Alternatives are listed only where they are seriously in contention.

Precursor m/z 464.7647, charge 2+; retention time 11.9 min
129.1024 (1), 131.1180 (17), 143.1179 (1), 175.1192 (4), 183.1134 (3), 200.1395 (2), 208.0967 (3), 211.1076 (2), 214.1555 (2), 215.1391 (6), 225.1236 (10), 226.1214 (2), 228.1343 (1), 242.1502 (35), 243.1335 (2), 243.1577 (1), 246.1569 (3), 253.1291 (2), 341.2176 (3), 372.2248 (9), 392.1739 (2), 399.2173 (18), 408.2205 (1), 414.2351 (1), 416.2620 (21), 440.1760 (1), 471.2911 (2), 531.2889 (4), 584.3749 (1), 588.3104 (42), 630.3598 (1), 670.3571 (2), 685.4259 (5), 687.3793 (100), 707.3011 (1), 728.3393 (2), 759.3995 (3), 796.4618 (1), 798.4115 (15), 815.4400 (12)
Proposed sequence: IQVGDGIAR 99%
Mods: none
Chemical formula: C39H69N13O13
Mass error: +1.1 ppm
Matched intensity: 80%
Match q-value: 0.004
Precursor neutral mass: 927.515 Da
Specificity: one end was not made by the enzyme
Stretches of unproven order: G6-I7
Peak assignments: 175.1192 y(1); 200.1395 internal QV-28; 214.1555 a(2); 225.1236 b(2)-17; 228.1343 internal QV; 242.1502 b(2); 246.1569 y(2); 341.2176 b(3); 399.2173 y(8)-18(2+); 408.2205 y(8)(2+); 416.2620 y(4); 531.2889 y(5); 588.3104 y(6); 670.3571 y(7)-17; 687.3793 y(7); 798.4115 y(8)-17; 815.4400 y(8)

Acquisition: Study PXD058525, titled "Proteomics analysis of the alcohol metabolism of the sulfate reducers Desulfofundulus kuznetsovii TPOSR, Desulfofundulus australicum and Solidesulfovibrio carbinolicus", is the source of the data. Sample details: organism: Desulfofundulus kuznetsovii; strain: TPOSR; material: cells; genotype: wild type; treatment: electron donor: lactate (control); dose: 20 mM; time: mid-exponential phase; setting: 55 °C. For digestion, trypsin was used. Run on Orbitrap Exploris 480, fragmented with HCD.